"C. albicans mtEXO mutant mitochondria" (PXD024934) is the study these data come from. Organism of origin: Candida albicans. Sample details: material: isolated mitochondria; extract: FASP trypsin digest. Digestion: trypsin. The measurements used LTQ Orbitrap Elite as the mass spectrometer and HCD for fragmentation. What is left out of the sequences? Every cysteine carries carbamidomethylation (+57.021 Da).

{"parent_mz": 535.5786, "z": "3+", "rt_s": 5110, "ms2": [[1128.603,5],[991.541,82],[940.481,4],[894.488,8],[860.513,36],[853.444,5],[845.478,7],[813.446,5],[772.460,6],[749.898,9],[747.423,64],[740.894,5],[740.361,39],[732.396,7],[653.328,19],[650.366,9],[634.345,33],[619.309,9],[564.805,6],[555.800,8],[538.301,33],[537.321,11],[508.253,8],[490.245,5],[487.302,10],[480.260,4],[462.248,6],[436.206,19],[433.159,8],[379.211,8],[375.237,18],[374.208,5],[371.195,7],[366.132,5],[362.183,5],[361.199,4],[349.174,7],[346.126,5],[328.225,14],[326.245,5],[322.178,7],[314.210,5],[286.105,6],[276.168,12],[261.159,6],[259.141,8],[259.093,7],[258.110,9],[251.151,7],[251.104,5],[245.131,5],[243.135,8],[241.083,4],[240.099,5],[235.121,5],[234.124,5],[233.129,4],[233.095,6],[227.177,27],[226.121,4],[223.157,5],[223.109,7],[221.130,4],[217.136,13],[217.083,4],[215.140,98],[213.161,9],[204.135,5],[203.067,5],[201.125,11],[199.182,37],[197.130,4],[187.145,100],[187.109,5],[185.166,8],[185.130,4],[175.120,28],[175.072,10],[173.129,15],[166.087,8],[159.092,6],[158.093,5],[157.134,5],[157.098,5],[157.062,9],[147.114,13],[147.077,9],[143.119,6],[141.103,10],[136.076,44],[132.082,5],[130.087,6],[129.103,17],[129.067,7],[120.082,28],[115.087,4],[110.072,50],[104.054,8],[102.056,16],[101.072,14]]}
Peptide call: SSEEMTSLSDYVTR
Assignment confidence: confident, 99%
Modifications: none; Formula: C65H105N17O28S; Precursor error: +6.5 ppm; Explained intensity: 21%; Cleavages seen: 10 of 13; Source protein: Heat shock protein 90 homolog (HSP90, P46598); Position in protein: 447-460; Species: Candida albicans; Neutral mass: 1603.714 Da; Order taken from the database: M5-T6
Identified fragments: imm E at 102.056, imm M at 104.054, imm Y at 136.076, a2 at 147.077, b2-H2O at 157.062, y1-NH3 at 158.093, b2 at 175.072, y1 at 175.120, y2-NH3 at 259.141, y2 at 276.168, b3-H2O at 286.105, y3 at 375.237, b4 at 433.159, y4 at 538.301, y5 at 653.328, y6 at 740.361, y7 at 853.444, y8 at 940.481